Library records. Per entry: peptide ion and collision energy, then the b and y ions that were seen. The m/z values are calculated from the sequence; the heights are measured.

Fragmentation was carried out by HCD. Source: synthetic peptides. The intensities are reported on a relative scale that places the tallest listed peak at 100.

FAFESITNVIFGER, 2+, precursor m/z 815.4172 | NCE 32
175.119 [15] y(1)
219.113 [40] b(2)
304.162 [2] y(2)
361.183 [11] y(3)
366.181 [11] b(3)
495.224 [4] b(4)
508.251 [24] y(4)
582.256 [4] b(5)
621.336 [25] y(5)
720.404 [13] y(6)
834.447 [22] y(7)
935.495 [100] y(8)
1048.579 [29] y(9)
1135.611 [53] y(10)
1264.653 [22] y(11)
1411.722 [11] y(12)
1482.759 [2] y(13)

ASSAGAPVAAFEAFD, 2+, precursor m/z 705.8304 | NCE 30
134.045 [16] y(1)
159.076 [10] b(2)
246.108 [6] b(3)
281.113 [100] y(2)
352.150 [10] y(3)
374.167 [11] b(5)
445.204 [31] b(6)
481.193 [7] y(4)
641.325 [15] b(8)
712.362 [20] b(9)
783.400 [27] b(10)
930.468 [9] b(11)
966.457 [17] y(9)
1059.510 [11] b(12)
1130.548 [10] b(13)

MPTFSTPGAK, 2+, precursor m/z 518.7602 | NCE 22
147.113 [3] y(1)
229.101 [14] b(2)
330.148 [9] b(3)
372.224 [5] y(4)
404.714 [10] y(8)++
453.240 [100] y(9)++
473.272 [3] y(5)
477.217 [3] b(4)
560.304 [21] y(6)
564.249 [1] b(5)
665.296 [1] b(6)
707.372 [15] y(7)
808.420 [34] y(8)
890.408 [2] b(9)
905.473 [31] y(9)

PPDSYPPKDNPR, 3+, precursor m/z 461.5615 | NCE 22
175.119 [1] y(1)
272.172 [1] y(2)
310.140 [1] b(3)
363.698 [1] y(6)++
386.215 [5] y(3)
412.225 [12] y(7)++
441.721 [1] b(8)++
499.235 [6] b(9)++
501.242 [13] y(4)
537.272 [6] y(9)++
560.235 [23] b(5)
594.786 [10] y(10)++
629.337 [5] y(5)
643.312 [100] y(11)++
657.288 [3] b(6)
726.389 [16] y(6)
823.442 [7] y(7)

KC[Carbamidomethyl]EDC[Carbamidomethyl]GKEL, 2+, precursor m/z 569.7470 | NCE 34
132.102 [9] y(1)
261.145 [8] y(2)
289.133 [13] b(2)
389.239 [9] y(3)
418.175 [8] b(3)
439.678 [11] b(7)++
446.261 [9] y(4)
504.200 [100] b(8)++
533.202 [31] b(4)
606.292 [20] y(5)
693.233 [14] b(5)
721.319 [6] y(6)
750.255 [40] b(6)
850.361 [15] y(7)
878.349 [39] b(7)
1010.392 [38] y(8)